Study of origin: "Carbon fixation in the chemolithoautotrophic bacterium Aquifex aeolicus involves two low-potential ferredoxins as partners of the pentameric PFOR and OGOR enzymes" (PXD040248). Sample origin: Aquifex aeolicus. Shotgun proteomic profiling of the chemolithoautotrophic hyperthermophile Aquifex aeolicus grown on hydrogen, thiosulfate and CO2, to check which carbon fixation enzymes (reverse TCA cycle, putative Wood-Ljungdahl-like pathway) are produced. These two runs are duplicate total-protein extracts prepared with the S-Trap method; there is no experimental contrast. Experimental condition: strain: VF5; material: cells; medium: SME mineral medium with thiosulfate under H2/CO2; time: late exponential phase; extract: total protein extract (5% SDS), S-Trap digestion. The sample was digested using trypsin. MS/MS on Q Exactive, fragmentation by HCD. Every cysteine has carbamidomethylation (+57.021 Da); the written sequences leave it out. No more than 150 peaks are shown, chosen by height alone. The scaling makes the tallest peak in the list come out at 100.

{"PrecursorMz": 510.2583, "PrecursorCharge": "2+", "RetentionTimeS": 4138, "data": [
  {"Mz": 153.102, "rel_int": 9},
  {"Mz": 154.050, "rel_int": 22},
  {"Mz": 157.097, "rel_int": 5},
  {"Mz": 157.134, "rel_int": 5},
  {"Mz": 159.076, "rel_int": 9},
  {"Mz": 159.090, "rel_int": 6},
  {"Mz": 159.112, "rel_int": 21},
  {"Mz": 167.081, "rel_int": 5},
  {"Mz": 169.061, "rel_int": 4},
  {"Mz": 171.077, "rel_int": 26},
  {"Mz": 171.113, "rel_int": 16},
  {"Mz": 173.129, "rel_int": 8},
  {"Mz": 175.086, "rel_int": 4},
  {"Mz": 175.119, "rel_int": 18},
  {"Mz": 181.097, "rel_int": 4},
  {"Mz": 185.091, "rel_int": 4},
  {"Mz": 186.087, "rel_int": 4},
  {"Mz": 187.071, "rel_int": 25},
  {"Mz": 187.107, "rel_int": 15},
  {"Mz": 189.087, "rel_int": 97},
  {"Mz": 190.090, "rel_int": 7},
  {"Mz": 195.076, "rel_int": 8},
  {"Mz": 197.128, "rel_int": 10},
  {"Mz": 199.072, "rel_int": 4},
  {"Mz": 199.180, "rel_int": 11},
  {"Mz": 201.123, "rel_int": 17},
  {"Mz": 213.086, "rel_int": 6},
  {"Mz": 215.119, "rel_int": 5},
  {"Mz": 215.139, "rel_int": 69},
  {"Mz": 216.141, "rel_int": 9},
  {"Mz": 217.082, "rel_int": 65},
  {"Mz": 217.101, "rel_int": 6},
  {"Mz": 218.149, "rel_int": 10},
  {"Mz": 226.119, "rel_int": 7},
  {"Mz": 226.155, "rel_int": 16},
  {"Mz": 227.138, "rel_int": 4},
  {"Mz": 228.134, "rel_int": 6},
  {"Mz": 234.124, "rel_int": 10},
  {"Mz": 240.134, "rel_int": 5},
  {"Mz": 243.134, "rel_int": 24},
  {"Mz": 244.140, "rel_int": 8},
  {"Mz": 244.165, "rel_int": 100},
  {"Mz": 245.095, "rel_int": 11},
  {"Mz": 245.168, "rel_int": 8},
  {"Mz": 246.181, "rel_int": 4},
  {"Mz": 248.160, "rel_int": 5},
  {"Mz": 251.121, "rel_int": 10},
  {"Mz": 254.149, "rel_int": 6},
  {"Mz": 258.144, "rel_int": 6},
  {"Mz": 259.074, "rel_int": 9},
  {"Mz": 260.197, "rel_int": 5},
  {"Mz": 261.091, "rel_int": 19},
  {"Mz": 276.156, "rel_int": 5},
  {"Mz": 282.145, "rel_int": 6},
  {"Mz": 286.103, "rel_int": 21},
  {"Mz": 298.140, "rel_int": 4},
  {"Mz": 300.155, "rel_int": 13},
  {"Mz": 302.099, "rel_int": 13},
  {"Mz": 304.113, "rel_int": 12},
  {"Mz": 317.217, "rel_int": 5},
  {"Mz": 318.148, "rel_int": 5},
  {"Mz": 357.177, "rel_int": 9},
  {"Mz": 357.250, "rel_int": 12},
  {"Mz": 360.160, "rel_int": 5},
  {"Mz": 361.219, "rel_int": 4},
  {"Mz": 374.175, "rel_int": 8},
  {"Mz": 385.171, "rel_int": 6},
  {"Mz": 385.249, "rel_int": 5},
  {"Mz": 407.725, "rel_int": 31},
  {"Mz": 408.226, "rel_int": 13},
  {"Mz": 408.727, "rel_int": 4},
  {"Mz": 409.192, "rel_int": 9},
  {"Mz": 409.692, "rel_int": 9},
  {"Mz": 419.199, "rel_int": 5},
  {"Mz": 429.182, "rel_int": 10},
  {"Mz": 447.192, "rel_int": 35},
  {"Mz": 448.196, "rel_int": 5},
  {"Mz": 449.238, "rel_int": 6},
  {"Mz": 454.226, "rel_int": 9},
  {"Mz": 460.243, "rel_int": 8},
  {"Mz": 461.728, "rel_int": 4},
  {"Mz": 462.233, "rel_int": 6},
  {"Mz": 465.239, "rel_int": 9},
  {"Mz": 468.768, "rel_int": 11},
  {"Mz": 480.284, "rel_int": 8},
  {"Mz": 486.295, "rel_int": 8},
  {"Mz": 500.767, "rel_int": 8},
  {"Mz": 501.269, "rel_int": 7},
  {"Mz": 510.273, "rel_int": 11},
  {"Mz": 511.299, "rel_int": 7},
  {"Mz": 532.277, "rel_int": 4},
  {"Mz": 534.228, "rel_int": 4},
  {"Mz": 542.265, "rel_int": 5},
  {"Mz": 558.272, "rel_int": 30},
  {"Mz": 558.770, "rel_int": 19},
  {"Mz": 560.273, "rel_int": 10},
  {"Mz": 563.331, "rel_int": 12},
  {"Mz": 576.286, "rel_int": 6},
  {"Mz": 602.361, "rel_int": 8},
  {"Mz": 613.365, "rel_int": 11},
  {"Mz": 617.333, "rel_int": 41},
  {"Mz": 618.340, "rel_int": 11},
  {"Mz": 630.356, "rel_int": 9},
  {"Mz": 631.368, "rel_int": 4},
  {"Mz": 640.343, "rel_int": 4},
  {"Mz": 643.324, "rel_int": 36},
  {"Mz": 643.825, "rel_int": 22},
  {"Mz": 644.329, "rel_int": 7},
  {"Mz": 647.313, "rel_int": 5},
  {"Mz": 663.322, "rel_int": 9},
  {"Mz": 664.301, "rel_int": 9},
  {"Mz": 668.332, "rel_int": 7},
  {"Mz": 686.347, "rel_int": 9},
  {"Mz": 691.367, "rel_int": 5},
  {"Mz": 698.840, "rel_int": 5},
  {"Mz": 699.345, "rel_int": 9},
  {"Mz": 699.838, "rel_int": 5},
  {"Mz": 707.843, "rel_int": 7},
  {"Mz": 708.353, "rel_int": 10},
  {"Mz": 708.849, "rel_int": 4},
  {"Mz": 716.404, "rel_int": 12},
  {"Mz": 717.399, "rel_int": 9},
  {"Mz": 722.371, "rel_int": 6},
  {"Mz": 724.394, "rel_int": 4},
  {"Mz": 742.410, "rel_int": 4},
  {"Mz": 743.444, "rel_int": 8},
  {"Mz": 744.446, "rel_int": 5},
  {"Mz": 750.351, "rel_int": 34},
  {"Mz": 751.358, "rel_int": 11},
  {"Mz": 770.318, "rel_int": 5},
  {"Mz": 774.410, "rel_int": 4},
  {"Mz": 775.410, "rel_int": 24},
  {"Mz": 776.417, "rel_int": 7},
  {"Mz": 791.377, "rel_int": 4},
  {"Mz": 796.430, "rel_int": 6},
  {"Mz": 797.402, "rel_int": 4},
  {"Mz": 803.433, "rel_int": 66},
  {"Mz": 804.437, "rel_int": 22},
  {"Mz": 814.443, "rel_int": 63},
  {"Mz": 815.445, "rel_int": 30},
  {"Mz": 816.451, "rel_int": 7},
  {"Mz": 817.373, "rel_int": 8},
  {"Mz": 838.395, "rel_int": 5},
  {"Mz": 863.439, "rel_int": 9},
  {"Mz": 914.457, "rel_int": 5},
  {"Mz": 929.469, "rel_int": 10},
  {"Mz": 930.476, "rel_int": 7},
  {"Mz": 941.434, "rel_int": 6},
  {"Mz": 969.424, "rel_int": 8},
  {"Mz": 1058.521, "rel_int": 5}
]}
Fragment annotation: y2 +PK 244.165, y3 +I 357.250, y4 +E 486.295, y5 +M 617.333, y6 +V 716.404, y7 +S 803.433, b2 +SE 217.082, b3 +S 304.113, b5 +VM 534.228, y2-H2O 226.155, y2-NH3 227.138, y8-H2O 914.457, b2-H2O 199.072, b3-H2O 286.103, b4-H2O 385.171, a2 189.087, int. SVM 318.148, int. VME 360.160, int. MEI 374.175, int. ESVM 447.192, a2 13C 190.090, y2 13C 245.168, int. ESVM 13C 448.196, y5 13C 618.340, y7 13C 804.437
Assignment: SESVMEIPK 99%
Chemical formula: C43H74N10O16S
Precursor error: +1.5 ppm
Intensity explained: 31%
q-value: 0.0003
Precursor neutral mass: 1018.502 Da